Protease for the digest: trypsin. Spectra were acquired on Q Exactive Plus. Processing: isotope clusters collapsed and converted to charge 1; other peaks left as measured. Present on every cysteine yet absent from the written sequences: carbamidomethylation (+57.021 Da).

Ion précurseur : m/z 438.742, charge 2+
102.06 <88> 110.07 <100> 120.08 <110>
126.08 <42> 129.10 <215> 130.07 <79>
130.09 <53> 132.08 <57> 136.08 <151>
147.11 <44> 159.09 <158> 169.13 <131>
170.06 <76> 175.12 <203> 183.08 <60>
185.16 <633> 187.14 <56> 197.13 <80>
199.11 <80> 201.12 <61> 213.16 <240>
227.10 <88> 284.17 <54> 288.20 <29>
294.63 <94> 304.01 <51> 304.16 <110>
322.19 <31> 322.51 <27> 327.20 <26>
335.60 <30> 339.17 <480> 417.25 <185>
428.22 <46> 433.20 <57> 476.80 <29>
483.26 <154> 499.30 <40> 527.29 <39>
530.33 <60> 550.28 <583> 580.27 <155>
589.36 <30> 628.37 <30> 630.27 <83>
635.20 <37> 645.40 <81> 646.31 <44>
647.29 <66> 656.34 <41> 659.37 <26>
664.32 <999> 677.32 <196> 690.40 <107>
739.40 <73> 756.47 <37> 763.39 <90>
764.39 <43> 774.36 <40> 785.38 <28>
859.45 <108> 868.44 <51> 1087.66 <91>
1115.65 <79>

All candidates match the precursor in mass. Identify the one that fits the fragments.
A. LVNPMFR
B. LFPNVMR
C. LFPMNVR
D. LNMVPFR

A.

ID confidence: 98%
Explained peaks: 175.12 is y1 +R, 322.19 is y2 +F, 550.28 is y4 +PM, 664.32 is y5 +N, 763.39 is y6 +V, 213.16 is b2 +LV, 327.20 is b3 +N, 647.29 is y5-NH3, 185.16 is a2, 120.08 is imm F